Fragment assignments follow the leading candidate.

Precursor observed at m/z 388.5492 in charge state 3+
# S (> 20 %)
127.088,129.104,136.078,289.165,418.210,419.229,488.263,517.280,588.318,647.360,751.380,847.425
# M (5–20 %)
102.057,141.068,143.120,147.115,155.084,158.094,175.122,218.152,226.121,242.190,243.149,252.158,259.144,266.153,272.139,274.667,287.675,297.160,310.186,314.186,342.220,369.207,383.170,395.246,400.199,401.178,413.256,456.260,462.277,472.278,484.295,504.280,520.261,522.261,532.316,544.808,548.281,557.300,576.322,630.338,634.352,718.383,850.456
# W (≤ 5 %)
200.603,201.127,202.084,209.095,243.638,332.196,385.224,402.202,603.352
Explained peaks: 175.122 [y(1)]; 289.165 [y(2)]; 418.210 [y(3)]; 517.280 [y(4)]; 259.144 [y(4)²⁺]; 588.318 [y(5)]; 751.380 [y(6)]; 850.456 [y(7)]; 314.186 [b(3)]; 413.256 [b(4)]; 576.322 [b(5)]; 647.360 [b(6)]; 272.139 [y(2)-NH3]; 400.199 [y(3)-H2O]; 200.603 [y(3)-H2O²⁺]; 297.160 [b(3)-NH3]; 395.246 [b(4)-H2O]; 630.338 [b(6)-NH3]; 158.094 [a(2)]; 243.149 [int NK]; 342.220 [int NKV]; 462.277 [int KVYA]; 102.057 [Imm-E]; 136.078 [Imm-Y]
Candidate peptides:
1. ANKVYAVENR (99%)
Mods: none
Molecular formula: C50H82N16O16
Calculated mass: 1162.6095 Da
Precursor mass error: +14.0 ppm
Bond coverage: 7 of 9
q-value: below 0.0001
Observed mass: 1162.626 Da
Residues whose order the peaks leave open: A1-K3

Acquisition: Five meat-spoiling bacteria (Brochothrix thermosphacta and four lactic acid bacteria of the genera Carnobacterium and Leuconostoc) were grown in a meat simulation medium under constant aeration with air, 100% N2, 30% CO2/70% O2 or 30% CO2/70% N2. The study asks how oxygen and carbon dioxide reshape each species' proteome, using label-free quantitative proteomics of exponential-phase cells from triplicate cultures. Cleaved with trypsin. Acquisition: HCD on Q Exactive HF-X.